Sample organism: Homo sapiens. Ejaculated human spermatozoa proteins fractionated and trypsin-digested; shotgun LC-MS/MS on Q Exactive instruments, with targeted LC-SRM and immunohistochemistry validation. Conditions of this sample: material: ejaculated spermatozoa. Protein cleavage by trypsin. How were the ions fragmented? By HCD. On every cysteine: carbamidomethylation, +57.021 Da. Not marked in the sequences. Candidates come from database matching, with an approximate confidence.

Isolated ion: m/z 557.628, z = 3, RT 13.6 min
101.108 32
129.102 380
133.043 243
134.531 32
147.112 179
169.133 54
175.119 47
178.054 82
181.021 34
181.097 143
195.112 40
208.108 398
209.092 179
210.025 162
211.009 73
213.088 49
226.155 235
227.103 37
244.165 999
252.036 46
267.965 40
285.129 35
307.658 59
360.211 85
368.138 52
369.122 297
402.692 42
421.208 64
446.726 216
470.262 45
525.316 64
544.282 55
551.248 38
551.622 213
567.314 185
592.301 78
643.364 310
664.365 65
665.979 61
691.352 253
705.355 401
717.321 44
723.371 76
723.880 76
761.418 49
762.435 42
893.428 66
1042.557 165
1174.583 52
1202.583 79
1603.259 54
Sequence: QPCPVTRAPPPPEPK (prob. 99%)
Matched intensity: 72%
Bonds covered: 8 of 14
Precursor neutral mass: 1669.862 Da
Order taken from the database: Q1-P2, P4-A8, P12-E13
What each peak is:
101.108 32 immonium K
129.102 380 y_1-H2O
133.043 243 immonium C(cam)
134.531 32 ?
147.112 179 y_1
169.133 54 ?
175.119 47 ?
178.054 82 ?
181.021 34 ?
181.097 143 ?
195.112 40 internal PP
208.108 398 b_2-H2O
209.092 179 b_2-NH3
210.025 162 ?
211.009 73 ?
213.088 49 ?
226.155 235 y_2-H2O
227.103 37 internal PE
244.165 999 y_2
252.036 46 ?
267.965 40 ?
285.129 35 ?
307.658 59 ?
360.211 85 ?
368.138 52 b_3-H2O
369.122 297 b_3-NH3
402.692 42 ?
421.208 64 internal PPPE
446.726 216 b_8-H2O++
470.262 45 y_4
525.316 64 internal PVTRA
544.282 55 ?
551.248 38 ?
551.622 213 p-H2O+++
567.314 185 y_5
592.301 78 b_11-H2O++
643.364 310 y_12++
664.365 65 y_6
665.979 61 ?
691.352 253 ?
705.355 401 b_13-H2O++
717.321 44 ?
723.371 76 y_13++
723.880 76 ?
761.418 49 y_7
762.435 42 ?
893.428 66 b_8-NH3
1042.557 165 ?
1174.583 52 ?
1202.583 79 ?
1603.259 54 ?